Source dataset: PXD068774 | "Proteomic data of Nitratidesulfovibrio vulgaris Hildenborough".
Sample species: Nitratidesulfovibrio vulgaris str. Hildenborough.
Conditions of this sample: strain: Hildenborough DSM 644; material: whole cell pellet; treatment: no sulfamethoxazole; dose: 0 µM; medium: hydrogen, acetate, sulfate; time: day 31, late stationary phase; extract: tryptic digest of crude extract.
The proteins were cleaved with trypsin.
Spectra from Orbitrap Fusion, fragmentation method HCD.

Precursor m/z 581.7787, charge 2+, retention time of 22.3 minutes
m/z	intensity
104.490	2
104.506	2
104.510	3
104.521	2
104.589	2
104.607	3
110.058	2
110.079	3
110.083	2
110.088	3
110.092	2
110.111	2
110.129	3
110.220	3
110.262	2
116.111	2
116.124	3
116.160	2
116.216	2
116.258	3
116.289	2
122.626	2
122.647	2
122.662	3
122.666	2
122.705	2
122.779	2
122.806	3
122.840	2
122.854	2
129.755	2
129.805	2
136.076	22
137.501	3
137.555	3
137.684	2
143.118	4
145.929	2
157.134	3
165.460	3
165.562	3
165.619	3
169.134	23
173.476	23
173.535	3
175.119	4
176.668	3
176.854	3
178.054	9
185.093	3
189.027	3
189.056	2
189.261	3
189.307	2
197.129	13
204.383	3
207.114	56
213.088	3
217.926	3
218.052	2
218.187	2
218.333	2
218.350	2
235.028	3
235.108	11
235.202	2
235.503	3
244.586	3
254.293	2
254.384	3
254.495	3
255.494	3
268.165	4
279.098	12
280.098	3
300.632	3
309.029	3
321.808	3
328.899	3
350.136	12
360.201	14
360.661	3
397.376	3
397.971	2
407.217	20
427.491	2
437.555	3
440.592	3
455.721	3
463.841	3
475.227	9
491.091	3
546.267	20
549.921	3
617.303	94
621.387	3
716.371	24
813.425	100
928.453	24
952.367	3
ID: AYDPVAADNAR (99%)
Molecular formula: C49H75N15O18; Calculated monoisotopic mass: 1161.5415 Da; Matched intensity: 67%; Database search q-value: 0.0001; Source protein: UDP-glucose 6-dehydrogenase (ugd, Q72AT3); Position in protein: 356-366; Species: Nitratidesulfovibrio vulgaris; Precursor neutral mass: 1161.543 Da; Order taken from the database: A1-Y2, V5-A6, N9-A10
Ions assigned: [(136.076, "immonium Y"), (169.134, "PV-CO internal"), (175.119, "y1"), (185.093, "DP-CO internal"), (197.129, "PV internal"), (207.114, "a2"), (213.088, "DP internal"), (235.108, "b2"), (268.165, "PVA internal"), (279.098, "YD internal"), (350.136, "b3"), (360.201, "y3"), (407.217, "y8 2+"), (455.721, "y9-H2O 2+"), (475.227, "y4"), (546.267, "y5"), (617.303, "b6"), (716.371, "y7"), (813.425, "y8"), (928.453, "y9")]